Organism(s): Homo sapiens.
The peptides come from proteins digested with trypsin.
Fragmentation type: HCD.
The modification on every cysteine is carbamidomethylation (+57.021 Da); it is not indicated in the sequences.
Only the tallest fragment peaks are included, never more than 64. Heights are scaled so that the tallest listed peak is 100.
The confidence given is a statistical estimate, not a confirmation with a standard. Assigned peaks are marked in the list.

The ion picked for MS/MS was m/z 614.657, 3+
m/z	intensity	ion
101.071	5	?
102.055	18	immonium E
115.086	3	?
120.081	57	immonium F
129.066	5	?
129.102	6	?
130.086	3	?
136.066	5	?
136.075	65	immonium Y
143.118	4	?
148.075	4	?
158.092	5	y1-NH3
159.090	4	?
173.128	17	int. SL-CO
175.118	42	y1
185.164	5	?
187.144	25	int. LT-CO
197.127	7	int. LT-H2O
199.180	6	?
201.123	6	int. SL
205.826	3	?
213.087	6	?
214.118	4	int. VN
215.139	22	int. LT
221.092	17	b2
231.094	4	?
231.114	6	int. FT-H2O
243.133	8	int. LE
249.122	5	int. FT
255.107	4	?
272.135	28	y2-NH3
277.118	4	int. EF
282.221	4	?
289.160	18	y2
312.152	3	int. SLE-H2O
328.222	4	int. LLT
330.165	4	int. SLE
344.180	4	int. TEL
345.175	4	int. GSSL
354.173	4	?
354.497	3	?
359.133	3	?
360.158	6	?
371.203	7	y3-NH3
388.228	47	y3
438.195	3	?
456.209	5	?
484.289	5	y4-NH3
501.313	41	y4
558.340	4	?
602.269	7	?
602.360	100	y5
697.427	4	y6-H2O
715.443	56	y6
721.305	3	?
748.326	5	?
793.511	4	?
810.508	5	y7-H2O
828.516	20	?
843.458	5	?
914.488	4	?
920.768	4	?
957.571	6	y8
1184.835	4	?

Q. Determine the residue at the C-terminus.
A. Arginine, R.

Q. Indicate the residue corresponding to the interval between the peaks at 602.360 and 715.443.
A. A gap of 113.083 fits leucine or isoleucine (L/I), residue mass 113.084.

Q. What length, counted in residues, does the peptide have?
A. 16 amino acid residues.

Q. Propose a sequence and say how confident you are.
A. {"YGSSLEFTELLTLVNR": "99%"}

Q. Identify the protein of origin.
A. Caspase-6 (CASP6, P55212), residues 239 to 254.

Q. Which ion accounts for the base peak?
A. m/z 602.360 represents y5, namely the last 5 residues (TLVNR), charge 1+.